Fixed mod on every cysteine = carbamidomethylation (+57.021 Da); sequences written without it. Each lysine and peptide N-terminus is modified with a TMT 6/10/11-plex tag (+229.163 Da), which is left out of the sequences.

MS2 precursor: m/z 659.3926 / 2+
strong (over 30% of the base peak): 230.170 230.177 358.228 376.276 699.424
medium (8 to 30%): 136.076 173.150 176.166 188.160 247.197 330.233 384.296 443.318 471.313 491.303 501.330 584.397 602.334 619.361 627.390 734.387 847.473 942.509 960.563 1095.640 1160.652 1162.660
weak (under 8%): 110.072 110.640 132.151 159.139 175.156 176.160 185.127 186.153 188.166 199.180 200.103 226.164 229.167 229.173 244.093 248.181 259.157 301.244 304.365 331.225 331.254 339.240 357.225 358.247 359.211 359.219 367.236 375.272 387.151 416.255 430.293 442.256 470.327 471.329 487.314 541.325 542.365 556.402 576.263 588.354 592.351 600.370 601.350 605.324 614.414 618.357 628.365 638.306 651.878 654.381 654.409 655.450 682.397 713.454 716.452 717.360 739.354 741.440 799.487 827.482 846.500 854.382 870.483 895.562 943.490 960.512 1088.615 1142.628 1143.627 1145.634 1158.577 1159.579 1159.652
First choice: QIIDQDK
Reliability: 0.99
Modifications: only the fixed ones
Elemental formula: C52[13C]8H102N12[15N]2O18
Calculated mass: 1316.7706 Da
Precursor error: +0.1 ppm
Share of listed intensity explained: 55%
Bond coverage: 6 of 6
Source protein: Tight junction protein 1 (TJP1, Q07157)
Species: Homo sapiens
Order taken from the database: none
Ions assigned: {"whole tag": 230.17, "int DQ": 244.09, "a1+": 330.23, "b1+": 358.23, "y1+": 376.28, "a2+": 443.32, "b2+": 471.31, "y2+": 491.30, "a3+": 556.40, "b3+": 584.40, "y3-H2O+": 601.35, "y3-NH3+": 602.33, "y3+": 619.36, "b4-NH3+": 682.40, "b4+": 699.42, "y4-NH3+": 717.36, "y4+": 734.39, "a5+": 799.49, "b5+": 827.48, "y5+": 847.47, "b6+": 942.51, "y6+": 960.56}

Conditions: The sample was obtained from Homo sapiens. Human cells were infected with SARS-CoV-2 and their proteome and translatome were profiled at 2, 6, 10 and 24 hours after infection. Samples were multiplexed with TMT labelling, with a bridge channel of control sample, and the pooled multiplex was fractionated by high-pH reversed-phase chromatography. Sample details: run type: fraction series; material: cells; fraction: 3. Peptides were generated by digestion with trypsin. Which instrument and fragmentation? Q Exactive HF and HCD.